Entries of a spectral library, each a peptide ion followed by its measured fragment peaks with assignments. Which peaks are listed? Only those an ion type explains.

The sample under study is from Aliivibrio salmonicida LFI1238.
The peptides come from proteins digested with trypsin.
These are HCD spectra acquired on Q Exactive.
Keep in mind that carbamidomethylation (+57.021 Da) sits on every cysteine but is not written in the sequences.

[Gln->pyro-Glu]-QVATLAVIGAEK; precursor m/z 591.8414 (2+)
```text
84.0448, 820 a1;
84.0813, 1301 immonium K-NH3;
86.0969, 7533 immonium L/I;
101.0713, 672 immonium Q;
102.0553, 774 immonium E;
129.0658, 626 internal GA;
129.1022, 2190 y1-H2O;
130.0863, 1092 y1-NH3;
143.1178, 886 internal VA-CO;
145.0970, 3298 internal AT-CO;
147.1127, 2147 y1;
155.0813, 3015 internal AT-H2O;
157.1335, 577 internal LA-CO;
171.1126, 1017 internal VA;
173.0919, 2385 internal AT;
183.1126, 2054 a2;
185.1283, 972 internal LA;
187.1439, 2783 internal TL-CO;
197.1283, 601 internal TL-H2O;
211.1075, 736 b2;
215.1389, 1260 internal TL;
242.1496, 788 internal IGA;
254.1496, 853 a3;
258.1081, 493 internal GAE;
258.1444, 1590 y2-H2O;
268.1650, 654 internal ATL-H2O;
276.1550, 1588 y2;
282.1444, 2191 b3;
284.1965, 652 internal LAV;
286.1757, 642 internal ATL;
341.2181, 579 internal AVIG;
347.1920, 1226 y3;
355.1971, 799 a4;
365.1814, 9999 b4-H2O;
371.1917, 666 internal IGAE;
383.1919, 4892 b4;
404.2134, 5239 y4;
478.2653, 2763 b5-H2O;
496.2762, 1511 b5;
517.2977, 5087 y5;
549.3034, 391 b6-H2O;
567.3132, 1261 b6;
616.3658, 3581 y6;
687.4024, 7450 y7;
800.4864, 2444 y8;
901.5320, 321 y9
```
Probability: 0.99

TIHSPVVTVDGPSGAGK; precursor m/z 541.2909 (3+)
```text
129.1023, 5288 y1-H2O;
130.0862, 1328 y1-NH3;
147.1127, 2037 y1;
173.1284, 4772 internal VT-CO;
183.1128, 1017 internal VT-H2O;
185.0921, 672 internal SP;
186.1236, 917 y2-H2O;
187.1440, 1671 a2;
201.1233, 2976 internal VT;
204.1341, 1671 y2;
215.1024, 826 internal VD;
224.1026, 692 internal GPS-H2O;
225.0980, 2189 internal HS;
242.1135, 655 internal GPS;
258.6422, 827 y6++;
275.1711, 1462 y3;
287.1526, 724 y7++;
316.1506, 1016 internal TVD;
332.1924, 2157 y4;
352.1977, 2990 b3;
409.2317, 1102 b8-H2O++;
419.2241, 1115 y5;
421.2192, 1493 b4-H2O;
439.2297, 4167 b4;
516.2778, 3247 y6;
573.2988, 8217 y7;
617.3416, 942 b6-H2O;
635.3506, 4423 b6;
670.3144, 1765 y8-H2O;
688.3251, 9999 y8;
716.4097, 1029 b7-H2O;
734.4188, 1677 b7;
787.3945, 2099 y9;
817.4564, 3217 b8-H2O;
835.4669, 943 b8;
888.4402, 2073 y10
```
Probability: 0.99